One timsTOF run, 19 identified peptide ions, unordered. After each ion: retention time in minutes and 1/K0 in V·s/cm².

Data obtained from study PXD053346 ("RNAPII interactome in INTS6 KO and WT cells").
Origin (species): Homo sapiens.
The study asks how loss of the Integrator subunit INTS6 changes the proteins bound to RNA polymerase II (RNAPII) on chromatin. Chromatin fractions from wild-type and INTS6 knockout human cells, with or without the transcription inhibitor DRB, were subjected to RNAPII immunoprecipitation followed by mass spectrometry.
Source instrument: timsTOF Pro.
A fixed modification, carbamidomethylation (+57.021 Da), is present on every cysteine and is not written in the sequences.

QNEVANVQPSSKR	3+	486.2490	7.7	0.780
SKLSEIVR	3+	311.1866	13.3	0.692
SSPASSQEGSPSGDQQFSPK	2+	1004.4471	12.7	1.120
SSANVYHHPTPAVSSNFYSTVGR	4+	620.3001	19.1	0.885
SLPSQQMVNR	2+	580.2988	13.8	0.858
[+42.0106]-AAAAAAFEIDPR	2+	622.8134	9.6	0.906
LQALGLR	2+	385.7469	18.7	0.746
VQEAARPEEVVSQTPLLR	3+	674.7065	23.9	0.920
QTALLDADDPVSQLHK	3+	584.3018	24.1	0.858
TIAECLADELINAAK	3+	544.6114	42.3	0.809
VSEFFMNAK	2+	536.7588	23.9	0.836
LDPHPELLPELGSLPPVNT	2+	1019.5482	40.6	1.159
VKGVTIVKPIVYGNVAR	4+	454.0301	20.7	0.790
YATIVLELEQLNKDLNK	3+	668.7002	41.7	0.841
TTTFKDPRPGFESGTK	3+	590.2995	13.7	0.801
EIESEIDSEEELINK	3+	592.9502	26.7	0.852
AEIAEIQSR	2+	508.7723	14.0	0.829
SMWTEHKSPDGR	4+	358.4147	10.1	0.694
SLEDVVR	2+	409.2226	17.1	0.759